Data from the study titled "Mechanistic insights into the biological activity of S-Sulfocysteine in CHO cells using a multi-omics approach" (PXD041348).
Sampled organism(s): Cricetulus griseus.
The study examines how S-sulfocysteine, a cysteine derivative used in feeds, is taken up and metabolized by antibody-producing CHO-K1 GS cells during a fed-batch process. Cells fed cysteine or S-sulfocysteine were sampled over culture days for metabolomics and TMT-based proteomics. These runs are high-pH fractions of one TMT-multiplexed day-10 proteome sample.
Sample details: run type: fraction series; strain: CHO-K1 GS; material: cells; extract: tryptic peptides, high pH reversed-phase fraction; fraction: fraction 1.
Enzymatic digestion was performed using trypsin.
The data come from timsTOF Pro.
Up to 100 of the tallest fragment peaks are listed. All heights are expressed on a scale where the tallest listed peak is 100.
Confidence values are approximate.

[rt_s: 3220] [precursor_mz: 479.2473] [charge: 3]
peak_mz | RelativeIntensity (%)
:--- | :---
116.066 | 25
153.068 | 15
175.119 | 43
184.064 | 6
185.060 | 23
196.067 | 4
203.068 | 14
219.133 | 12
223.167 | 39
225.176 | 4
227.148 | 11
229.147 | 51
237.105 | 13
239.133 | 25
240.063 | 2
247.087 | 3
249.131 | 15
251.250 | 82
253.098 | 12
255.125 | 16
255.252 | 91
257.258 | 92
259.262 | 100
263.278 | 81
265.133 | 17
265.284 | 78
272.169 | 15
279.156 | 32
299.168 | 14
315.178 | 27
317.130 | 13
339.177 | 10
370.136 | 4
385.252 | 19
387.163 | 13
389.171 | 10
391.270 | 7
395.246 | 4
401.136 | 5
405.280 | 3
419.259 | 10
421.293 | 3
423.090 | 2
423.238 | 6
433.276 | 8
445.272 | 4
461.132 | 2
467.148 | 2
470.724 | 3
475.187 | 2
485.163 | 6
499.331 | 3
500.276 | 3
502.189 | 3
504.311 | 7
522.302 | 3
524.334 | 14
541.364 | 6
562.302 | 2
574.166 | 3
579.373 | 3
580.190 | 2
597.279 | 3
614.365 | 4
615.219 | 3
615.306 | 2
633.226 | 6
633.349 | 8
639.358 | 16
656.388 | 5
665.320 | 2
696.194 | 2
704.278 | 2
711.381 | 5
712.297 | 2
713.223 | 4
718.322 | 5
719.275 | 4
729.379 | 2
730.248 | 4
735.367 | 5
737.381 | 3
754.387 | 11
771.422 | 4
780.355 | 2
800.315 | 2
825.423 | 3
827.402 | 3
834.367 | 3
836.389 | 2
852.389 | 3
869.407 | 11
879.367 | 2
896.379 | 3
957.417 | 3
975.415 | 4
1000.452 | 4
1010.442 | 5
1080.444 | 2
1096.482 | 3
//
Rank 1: [+304.2071]-NMDDDRIPR - 90%
Calculated monoisotopic mass: 1434.7210 Da; Matched intensity: 13%; Cleavages seen: 7 of 8; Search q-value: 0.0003; Protein match: Eukaryotic translation initiation factor 3 subunit A (EIF3A, A0A061IEX0); Location: 1157-1165; Measured neutral mass: 1434.720 Da
Fragment ions:
175.12: y1 +R
272.17: y2 +P
385.25: y3 +I
541.36: y4 +R
656.39: y5 +D
771.42: y6 +D
419.26: b1 +[+304.2071]-N
665.32: b3 +MD
780.36: b4 +D
524.33: y4-NH3
639.36: y5-NH3
754.39: y6-NH3
869.41: y7-NH3
1000.45: y8-NH3
391.27: a1
522.30: a2